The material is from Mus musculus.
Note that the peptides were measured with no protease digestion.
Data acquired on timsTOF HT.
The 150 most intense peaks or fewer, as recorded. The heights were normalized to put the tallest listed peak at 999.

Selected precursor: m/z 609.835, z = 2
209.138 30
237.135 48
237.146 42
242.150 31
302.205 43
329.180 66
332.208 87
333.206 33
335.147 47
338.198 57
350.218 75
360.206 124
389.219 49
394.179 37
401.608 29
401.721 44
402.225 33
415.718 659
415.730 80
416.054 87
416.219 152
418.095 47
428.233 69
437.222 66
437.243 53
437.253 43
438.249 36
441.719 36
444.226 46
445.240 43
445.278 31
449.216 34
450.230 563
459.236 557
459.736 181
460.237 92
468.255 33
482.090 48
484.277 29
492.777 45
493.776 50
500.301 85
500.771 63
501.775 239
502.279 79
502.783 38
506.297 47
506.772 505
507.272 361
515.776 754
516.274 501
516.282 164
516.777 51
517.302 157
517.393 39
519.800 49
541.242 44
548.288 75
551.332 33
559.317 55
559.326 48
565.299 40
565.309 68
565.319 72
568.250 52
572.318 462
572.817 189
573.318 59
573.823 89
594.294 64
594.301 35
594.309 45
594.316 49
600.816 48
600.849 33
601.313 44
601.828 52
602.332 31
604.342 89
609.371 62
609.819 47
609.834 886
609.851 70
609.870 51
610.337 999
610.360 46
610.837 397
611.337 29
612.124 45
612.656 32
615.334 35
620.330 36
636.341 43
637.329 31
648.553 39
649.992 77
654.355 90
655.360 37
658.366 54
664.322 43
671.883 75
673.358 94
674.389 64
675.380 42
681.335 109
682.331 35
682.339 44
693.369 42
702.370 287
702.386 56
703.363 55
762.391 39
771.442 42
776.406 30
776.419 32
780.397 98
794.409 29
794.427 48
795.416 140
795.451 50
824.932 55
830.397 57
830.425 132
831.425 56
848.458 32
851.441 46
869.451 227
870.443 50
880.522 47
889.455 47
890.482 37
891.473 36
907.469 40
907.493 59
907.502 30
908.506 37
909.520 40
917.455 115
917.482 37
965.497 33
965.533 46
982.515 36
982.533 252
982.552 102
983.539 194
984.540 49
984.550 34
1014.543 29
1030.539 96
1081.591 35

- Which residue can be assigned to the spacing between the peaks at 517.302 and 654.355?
  Spacing 137.053 -> histidine (H), residue mass 137.059.

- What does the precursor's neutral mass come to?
  By the relation M = (m/z − 1.00728) × 2, M is 1217.655 Da.

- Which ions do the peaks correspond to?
  302.205 y3
517.302 y5
654.355 y6
869.451 y8
982.533 y9
1081.591 y10
237.135 b2
350.218 b3
437.253 b4
565.309 b5
702.370 b6
830.425 b7
415.718 b7 2+
917.455 b8
459.236 b8 2+
1030.539 b9
515.776 b9 2+
572.318 b10 2+
636.341 y6-H2O
637.329 y6-NH3
851.441 y8-H2O
965.497 y9-NH3
332.208 b3-H2O
548.288 b5-NH3
450.230 b8-H2O 2+
506.772 b9-H2O 2+
209.138 a2
609.834 prec 2+
329.180 internal-ISQ
416.219 b7 2+ iso1
459.736 b8 2+ iso1
460.237 b8 2+ iso2
507.272 b9-H2O 2+ iso1
516.274 b9 2+ iso1
516.282 b9 2+ iso1
516.777 b9 2+ iso2
572.817 b10 2+ iso1
573.318 b10 2+ iso2
610.337 prec 2+ iso1
610.837 prec 2+ iso2
611.337 prec 2+ iso3
655.360 y6 iso1
831.425 b7 iso1
983.539 y9 iso1
984.540 y9 iso2
984.550 y9 iso2

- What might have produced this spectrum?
  1. HVISQHQSLLG, probability 99%

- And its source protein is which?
  ATP synthase F(1) complex subunit alpha, mitochondrial (Atp5f1a, Q03265), residues 514 to 524.

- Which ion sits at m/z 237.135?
  Assignment for m/z 237.135: b2, i.e. the first 2 residues (HV), charge 1+.

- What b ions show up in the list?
  b2, b3, b4, b5, b6, b7, b8, b9 and b10.